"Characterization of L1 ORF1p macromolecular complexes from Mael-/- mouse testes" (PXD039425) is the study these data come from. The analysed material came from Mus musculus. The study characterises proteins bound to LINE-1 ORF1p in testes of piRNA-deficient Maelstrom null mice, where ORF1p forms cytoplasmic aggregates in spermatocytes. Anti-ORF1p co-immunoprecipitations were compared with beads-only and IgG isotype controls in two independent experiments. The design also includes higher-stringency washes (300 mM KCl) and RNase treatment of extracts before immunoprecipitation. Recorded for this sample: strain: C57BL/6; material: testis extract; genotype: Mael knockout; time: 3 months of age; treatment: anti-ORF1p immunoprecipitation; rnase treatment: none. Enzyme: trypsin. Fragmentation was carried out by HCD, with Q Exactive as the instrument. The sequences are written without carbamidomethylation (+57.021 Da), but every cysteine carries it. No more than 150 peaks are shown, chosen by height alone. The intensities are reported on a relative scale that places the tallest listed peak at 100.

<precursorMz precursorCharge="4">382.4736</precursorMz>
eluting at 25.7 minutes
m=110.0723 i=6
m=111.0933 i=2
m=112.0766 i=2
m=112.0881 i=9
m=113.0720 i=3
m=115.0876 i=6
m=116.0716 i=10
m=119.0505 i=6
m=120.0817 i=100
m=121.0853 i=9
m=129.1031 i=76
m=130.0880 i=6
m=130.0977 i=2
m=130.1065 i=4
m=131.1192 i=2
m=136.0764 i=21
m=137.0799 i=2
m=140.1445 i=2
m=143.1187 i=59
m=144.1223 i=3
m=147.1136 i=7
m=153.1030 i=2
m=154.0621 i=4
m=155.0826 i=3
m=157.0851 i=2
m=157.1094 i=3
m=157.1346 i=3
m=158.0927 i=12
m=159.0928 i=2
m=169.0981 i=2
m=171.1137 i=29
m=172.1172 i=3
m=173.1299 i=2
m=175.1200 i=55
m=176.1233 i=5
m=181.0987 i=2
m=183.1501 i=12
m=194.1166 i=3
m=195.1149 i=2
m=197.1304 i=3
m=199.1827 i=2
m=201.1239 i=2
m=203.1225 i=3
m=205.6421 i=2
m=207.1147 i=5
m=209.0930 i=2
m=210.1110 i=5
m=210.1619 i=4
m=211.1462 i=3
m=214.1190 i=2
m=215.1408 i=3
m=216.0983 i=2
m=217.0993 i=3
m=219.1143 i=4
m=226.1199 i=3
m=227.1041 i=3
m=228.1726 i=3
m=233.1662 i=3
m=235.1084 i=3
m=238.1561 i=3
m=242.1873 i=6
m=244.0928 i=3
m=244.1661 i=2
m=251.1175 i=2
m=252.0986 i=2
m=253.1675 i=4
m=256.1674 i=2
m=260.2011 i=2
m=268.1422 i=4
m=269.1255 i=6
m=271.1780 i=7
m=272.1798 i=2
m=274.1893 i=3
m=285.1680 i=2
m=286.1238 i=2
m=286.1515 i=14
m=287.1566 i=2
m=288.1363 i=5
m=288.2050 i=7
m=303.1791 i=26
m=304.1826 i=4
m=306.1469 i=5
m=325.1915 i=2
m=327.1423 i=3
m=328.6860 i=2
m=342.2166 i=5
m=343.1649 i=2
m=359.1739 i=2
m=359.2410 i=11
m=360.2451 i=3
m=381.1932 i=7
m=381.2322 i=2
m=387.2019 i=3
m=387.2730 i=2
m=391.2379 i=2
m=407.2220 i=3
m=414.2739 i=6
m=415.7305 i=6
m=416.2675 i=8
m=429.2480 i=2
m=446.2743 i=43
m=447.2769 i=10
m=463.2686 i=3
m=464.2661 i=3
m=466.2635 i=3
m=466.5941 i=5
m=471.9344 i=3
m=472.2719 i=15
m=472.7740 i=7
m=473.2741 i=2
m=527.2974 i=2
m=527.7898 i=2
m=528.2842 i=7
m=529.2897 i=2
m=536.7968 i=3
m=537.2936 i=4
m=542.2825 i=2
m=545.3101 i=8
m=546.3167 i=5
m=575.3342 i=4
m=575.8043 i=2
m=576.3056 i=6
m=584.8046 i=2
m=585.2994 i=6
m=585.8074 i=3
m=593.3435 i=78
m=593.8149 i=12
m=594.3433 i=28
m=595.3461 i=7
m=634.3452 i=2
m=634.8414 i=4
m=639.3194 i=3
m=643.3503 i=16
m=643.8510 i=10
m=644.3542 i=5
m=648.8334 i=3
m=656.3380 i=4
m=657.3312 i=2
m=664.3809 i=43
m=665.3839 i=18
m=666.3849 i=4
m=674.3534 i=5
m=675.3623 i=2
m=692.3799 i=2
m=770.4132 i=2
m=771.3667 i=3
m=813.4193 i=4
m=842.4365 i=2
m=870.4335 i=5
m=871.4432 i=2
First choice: LKVNELREELQR - 99%
Modified residues: none
Formula: C65H115N21O21
Intensity explained: 26%
Cleavages seen: 11 of 11
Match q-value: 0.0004
Protein match: Heterogeneous nuclear ribonucleoprotein U-like protein 1 (Hnrnpul1, Q8VDM6)
Location: 6-17
Species: Mus musculus
Neutral mass: 1525.865 Da
Order taken from the database: none
Ions assigned: 112.0881 [imm. R-NH3]; 157.1094 [y1-H2O]; 158.0927 [y1-NH3]; 175.1200 [y1]; 176.1233 [y1 isotope]; 242.1873 [b2]; 285.1680 [y2-H2O]; 286.1515 [y2-NH3]; 287.1566 [y2-NH3 isotope]; 303.1791 [y2]; 304.1826 [y2 isotope]; 342.2166 [internal-KVN]; 343.1649 [internal-VNE]; 415.7305 [y6^2+]; 416.2675 [y3]; 463.2686 [y7-H2O^2+]; 471.9344 [y11^3+]; 472.2719 [y7^2+]; 472.7740 [y7^2+ isotope]; 473.2741 [y7^2+ 2nd isotope]; 527.2974 [y4-H2O]; 527.7898 [y8-H2O^2+]; 528.2842 [y4-NH3]; 529.2897 [y4-NH3 isotope]; 536.7968 [y8^2+]; 537.2936 [y8^2+ isotope]; 545.3101 [y4]; 546.3167 [y4 isotope]; 584.8046 [y9-H2O^2+]; 585.2994 [y9-NH3^2+]; 593.8149 [y9^2+]; 634.3452 [y10-H2O^2+]; 634.8414 [y10-NH3^2+]; 643.3503 [y10^2+]; 643.8510 [y10^2+ isotope]; 644.3542 [y10^2+ 2nd isotope]; 656.3380 [y5-H2O]; 674.3534 [y5]; 675.3623 [y5 isotope]; 813.4193 [y6-NH3]